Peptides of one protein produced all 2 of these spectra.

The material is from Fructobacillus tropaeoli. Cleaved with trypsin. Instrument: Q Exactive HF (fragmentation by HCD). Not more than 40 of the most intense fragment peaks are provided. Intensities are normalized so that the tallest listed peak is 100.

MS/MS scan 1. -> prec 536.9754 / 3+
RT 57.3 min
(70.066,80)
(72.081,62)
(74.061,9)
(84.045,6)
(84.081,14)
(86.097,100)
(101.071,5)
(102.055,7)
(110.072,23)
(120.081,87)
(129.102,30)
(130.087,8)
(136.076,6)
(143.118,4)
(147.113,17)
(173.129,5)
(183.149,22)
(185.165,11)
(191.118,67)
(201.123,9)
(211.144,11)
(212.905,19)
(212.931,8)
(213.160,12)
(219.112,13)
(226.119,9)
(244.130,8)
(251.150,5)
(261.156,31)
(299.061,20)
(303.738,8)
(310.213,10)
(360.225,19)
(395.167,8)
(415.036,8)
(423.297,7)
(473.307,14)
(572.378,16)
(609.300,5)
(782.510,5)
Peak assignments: 86.097 (imm(L/I)) | 120.081 (imm(F)) | 70.066 (imm(P)) | 191.118 (a2) | 72.081 (imm(V)) | 261.156 (y2) | 129.102 (y1-H2O) | 110.072 (imm(H)) | 183.149 (PI-CO internal) | 360.225 (y3) | 147.113 (y1) | 572.378 (y5) | 84.081 (imm(K-NH3)) | 473.307 (y4) | 219.112 (b2) | 213.160 (IV internal) | 211.144 (PI internal) | 185.165 (IV-CO internal) | 310.213 (PIV internal) | 74.061 (y1^2+) | 395.167 (EQH internal) | 244.130 (y2-NH3) | 130.087 (y1-NH3) | 423.297 (PIVI internal) | 102.055 (imm(E)) | 84.045 (imm(E-H2O)) | 782.510 (y7) | 251.150 (HL internal) | 101.071 (imm(Q))
Possible identities:
* AFEQHLTPIVIVNK - near certain, 99%

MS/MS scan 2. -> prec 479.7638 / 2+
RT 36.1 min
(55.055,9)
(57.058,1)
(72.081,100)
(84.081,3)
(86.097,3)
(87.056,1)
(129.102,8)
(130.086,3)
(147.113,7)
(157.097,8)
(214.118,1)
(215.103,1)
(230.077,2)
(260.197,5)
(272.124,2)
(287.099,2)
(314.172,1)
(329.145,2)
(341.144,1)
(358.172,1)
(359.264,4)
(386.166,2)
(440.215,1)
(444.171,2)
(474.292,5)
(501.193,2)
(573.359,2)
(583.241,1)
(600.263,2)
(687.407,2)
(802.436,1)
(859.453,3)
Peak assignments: 72.081 (imm(V)) | 129.102 (a2) | 157.097 (b2) | 147.113 (y1) | 474.292 (y4) | 260.197 (y2) | 359.264 (y3) | 130.086 (y1-NH3) | 859.453 (y8) | 84.081 (imm(K-NH3)) | 86.097 (imm(L/I)) | 600.263 (b6) | 329.145 (DNV internal) | 687.407 (y6) | 386.166 (b4) | 444.171 (DNVD internal) | 272.124 (b3) | 287.099 (GDN internal) | 573.359 (y5) | 230.077 (DN internal) | 802.436 (y7) | 215.103 (VD internal) | 87.056 (imm(N)) | 214.118 (NV internal) | 583.241 (b6-NH3) | 358.172 (a4) | 314.172 (VDV internal)
Possible identities:
* VGDNVDVLK - near certain, 99%

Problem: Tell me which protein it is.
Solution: Large ribosomal subunit assembly factor BipA (bipA, A0A3F3H0F6).

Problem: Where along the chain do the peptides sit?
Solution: AFEQHLTPIVIVNK (121-134), VGDNVDVLK (240-248).

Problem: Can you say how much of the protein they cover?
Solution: 23 of 612 residues (4%).